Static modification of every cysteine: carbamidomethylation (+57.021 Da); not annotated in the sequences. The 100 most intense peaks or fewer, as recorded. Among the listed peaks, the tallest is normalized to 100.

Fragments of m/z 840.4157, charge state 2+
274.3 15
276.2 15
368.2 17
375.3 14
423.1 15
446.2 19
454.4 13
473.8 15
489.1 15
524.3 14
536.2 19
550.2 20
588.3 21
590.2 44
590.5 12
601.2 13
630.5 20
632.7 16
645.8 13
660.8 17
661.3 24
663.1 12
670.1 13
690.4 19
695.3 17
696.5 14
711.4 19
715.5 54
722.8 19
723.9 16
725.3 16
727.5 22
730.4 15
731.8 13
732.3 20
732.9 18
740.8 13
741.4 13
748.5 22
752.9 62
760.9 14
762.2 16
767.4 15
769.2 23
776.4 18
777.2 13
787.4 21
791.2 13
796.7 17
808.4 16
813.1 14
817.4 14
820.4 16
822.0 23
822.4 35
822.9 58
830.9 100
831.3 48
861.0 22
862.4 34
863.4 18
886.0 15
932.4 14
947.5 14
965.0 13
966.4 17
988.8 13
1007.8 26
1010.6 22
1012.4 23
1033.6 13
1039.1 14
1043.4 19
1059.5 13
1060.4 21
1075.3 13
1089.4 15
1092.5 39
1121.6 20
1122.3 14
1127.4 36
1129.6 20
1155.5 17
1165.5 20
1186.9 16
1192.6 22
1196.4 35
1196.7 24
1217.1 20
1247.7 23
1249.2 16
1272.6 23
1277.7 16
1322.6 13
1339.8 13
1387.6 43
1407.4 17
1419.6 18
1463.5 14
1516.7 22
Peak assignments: 590.2: y6, 661.3: y7, 762.2: y8, 1010.6: y10, 1196.4: y11, 748.5: y14²⁺, 670.1: b6, 817.4: b7, 1129.6: b11-H2O, 831.3: prec-H2O²⁺
Match: LAEGLWM[Oxidation]TTAGGEISK
Chance of being right: 0.90
PTMs: oxidation on M7
Chemical formula: C73H118N18O25S
Precursor mass error: -4.0 ppm
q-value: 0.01
Source protein: Photosynthesis system II assembly factor Ycf48/Hcf136-like domain-containing protein (AB1Y20_020750, A0AB34K0B2)
Residues: 283-298
Residues whose order the peaks leave open: L1-A2, E3-L5, G11-K16

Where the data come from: Sample source (organism): Prymnesium parvum. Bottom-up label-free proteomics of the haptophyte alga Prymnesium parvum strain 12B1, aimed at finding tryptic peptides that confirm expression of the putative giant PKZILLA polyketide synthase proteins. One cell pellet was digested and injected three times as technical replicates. Sample conditions: strain: 12B1; material: lyophilized cell pellet; extract: tryptic peptides (urea/SDS lysate). Digestion enzyme: trypsin. Acquisition details: instrument Orbitrap Fusion, fragmentation CID. The fragment scans are low resolution (about ±0.5 m/z).